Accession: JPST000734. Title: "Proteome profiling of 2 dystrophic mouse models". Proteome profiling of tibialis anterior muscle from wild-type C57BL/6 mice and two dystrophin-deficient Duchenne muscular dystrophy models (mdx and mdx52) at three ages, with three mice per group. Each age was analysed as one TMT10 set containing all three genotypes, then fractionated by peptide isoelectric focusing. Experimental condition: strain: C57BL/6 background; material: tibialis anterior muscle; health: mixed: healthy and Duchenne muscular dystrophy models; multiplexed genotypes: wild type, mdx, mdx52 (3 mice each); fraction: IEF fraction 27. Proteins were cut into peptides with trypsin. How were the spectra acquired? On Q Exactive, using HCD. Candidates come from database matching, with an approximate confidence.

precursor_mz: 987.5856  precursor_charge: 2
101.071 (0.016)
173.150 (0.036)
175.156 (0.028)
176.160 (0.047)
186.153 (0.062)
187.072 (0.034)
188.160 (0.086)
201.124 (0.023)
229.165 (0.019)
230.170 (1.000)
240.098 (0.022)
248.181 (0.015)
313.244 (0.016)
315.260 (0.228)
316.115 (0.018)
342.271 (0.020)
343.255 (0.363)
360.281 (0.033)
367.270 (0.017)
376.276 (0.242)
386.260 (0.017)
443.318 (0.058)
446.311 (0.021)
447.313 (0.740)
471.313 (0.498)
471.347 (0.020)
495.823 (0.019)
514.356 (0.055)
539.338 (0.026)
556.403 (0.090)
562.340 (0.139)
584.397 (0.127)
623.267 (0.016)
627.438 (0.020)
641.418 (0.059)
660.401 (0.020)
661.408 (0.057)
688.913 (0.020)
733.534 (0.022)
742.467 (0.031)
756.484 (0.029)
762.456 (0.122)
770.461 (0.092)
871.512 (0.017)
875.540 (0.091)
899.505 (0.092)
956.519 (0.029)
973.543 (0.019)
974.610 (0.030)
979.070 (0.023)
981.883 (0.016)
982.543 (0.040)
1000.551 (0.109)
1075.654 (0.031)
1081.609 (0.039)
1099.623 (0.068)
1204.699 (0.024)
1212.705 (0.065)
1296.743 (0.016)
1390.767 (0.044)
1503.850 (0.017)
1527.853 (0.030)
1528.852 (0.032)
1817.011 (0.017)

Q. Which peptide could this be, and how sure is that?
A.
  (+229.16)-IQIGEETVITVDAK(+229.16)	99%

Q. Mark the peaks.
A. 101.071 [Imm-Q] | 187.072 [internal GE] | 201.124 [internal TV] | 230.170 [tag ion] | 315.260 [a1] | 316.115 [internal GEE] | 343.255 [b1] | 376.276 [y1] | 443.318 [a2] | 447.313 [y2] | 471.313 [b2] | 556.403 [a3] | 562.340 [y3] | 584.397 [b3] | 641.418 [b4] | 661.408 [y4] | 742.467 [a5] | 762.456 [y5] | 770.461 [b5] | 871.512 [a6] | 875.540 [y6] | 899.505 [b6] | 974.610 [y7] | 979.070 [precursor-NH3 2+] | 982.543 [b7-H2O] | 1000.551 [b7] | 1075.654 [y8] | 1081.609 [b8-H2O] | 1099.623 [b8] | 1204.699 [y9] | 1212.705 [b9] | 1390.767 [y11] | 1503.850 [y12] | 1527.853 [b12] | 1528.852 [b12 M+1]

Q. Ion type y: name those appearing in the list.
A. y1, y2, y3, y4, y5, y6, y7, y8, y9, y11 and y12.

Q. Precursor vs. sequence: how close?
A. Calculated m/z 987.5798 implies an error of +5.9 ppm.

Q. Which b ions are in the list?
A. b1, b2, b3, b4, b5, b6, b7, b8, b9 and b12.

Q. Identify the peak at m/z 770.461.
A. The ion observed at m/z 770.461 is b5. It represents the first 5 residues (IQIGE), charge 1+.